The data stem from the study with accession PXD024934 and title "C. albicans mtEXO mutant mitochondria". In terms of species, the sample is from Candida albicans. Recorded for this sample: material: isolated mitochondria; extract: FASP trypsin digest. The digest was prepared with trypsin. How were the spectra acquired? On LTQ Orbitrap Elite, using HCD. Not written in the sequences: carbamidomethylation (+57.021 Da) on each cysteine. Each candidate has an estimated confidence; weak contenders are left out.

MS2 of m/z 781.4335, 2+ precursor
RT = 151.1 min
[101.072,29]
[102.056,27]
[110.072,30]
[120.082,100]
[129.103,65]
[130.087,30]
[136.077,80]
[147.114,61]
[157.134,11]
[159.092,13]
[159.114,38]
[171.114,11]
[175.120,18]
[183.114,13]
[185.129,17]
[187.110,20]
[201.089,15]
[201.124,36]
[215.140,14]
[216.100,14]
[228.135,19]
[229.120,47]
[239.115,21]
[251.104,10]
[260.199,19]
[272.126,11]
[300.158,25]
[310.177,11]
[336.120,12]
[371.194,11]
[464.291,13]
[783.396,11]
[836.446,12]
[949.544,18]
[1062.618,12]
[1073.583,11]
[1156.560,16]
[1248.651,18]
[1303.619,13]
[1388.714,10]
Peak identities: 147.114: y1 +K, 260.199: y2 +I, 464.291: y4 +FG, 836.446: y7 +EKD, 949.544: y8 +L, 1062.618: y9 +I, 229.120: b2 +VE, 300.158: b3 +A, 371.194: b4 +A, 129.103: y1-H2O, 130.087: y1-NH3, 201.124: a2, 272.126: internal EAA, 102.056: imm E, 120.082: imm F
Shortlist:
* VEAAEILEKDFGIK	confident
Modified residues: none
Elemental formula: C71H116N16O23
Calculated monoisotopic mass: 1560.8399 Da
Explained intensity: 51%
Bond coverage: 9 of 13
Species: Candida albicans
Neutral mass: 1560.852 Da
Cleavage: one end was not made by the enzyme
Order not fixed by the main ion series: V1-E2, E8-D10, F11-G12